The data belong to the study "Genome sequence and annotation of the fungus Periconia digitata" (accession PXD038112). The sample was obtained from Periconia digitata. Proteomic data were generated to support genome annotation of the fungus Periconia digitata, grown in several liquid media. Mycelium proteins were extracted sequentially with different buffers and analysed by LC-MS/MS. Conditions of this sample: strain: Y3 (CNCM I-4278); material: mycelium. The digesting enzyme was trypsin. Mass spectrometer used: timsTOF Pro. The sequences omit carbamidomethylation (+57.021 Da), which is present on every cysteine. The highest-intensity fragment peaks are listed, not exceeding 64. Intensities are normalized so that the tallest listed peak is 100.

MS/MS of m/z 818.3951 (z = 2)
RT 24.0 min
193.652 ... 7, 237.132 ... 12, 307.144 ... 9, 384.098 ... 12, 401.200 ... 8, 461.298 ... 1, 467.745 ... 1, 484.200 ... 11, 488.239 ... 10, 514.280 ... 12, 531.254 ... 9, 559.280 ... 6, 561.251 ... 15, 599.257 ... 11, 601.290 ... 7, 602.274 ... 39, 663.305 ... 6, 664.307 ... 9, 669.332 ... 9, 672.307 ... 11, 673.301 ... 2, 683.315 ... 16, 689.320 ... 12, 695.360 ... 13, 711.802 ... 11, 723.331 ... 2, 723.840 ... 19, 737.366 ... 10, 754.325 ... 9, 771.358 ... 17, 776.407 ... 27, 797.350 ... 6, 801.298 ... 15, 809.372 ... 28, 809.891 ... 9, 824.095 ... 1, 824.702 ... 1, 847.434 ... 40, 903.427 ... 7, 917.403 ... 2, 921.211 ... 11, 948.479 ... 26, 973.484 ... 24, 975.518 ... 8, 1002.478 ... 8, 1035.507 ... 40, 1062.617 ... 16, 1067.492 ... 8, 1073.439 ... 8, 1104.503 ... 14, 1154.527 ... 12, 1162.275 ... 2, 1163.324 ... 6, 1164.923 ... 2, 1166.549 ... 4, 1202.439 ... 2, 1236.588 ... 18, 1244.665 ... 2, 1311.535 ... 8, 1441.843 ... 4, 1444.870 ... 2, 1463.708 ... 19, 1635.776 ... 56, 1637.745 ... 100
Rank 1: TAVEAESTALECNLK - 99%
Mods: only the fixed ones
Chemical formula: C67H114N18O27S
Mass error: -4.0 ppm
Explained intensity: 28%
Cleavages seen: 7 of 14
Organism: Periconia digitata
Peptide ends: one end was not made by the enzyme
Order taken from the database: T1-A2, V3-E4, A5-E6, E11-K15
Peak annotations: 663.305 is y5; 776.407 is y6 +L; 847.434 is y7 +A; 948.479 is y8 +T; 1035.507 is y9 +S; 1463.708 is y13; 401.200 is b4; 601.290 is b6 +AE; 973.484 is b10; 723.840 is y13-NH3++; 771.358 is b8-H2O; 809.891 is precursor-NH3++